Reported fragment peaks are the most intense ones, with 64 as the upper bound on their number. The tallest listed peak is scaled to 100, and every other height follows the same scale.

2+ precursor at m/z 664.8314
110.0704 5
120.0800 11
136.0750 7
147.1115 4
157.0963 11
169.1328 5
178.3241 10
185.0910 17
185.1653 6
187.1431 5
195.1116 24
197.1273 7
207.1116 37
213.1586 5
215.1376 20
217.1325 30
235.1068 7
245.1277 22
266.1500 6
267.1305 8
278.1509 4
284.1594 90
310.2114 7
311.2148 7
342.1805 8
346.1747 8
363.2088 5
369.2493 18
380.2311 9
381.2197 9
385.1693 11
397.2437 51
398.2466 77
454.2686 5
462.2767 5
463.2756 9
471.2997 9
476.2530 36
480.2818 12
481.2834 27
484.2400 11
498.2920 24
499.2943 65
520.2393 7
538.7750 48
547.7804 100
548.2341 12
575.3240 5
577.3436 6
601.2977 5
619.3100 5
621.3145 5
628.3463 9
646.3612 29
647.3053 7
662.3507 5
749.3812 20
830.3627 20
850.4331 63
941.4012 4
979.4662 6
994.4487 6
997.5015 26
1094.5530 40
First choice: SFPFTSSVPTMK 99%
Modified residues: none | Formula: C61H93N13O18S | Calculated mass: 1327.6482 Da | Mass error: +0.0 ppm | Bond coverage: 10 of 11 | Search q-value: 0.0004 | Measured neutral mass: 1327.648 Da
Assignments: imm F = 120.08, y1 = 147.11, a2 = 207.11, b2 = 235.11, SVP-H2O internal = 266.15, y2 = 278.15, SVP internal = 284.16, PFT internal = 346.17, y4 = 476.25, PFTSS internal = 520.24, y10-H2O²⁺ = 538.78, y10²⁺ = 547.78, y5 = 575.32, PFTSSV internal = 619.31, y11²⁺ = 621.31, y6 = 662.35, y7 = 749.38, y8 = 850.43, y9 = 997.50, y10 = 1094.55

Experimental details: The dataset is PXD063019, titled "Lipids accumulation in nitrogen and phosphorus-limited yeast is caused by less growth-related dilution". Species listed for the study: Yarrowia lipolytica and Rhodotorula toruloides. Recorded for this sample: strain: IFO0880; material: cells; method: label-free data-dependent acquisition, Orbitrap Fusion Lumos. Proteins were subjected to digestion with trypsin. Fragmentation was done with HCD.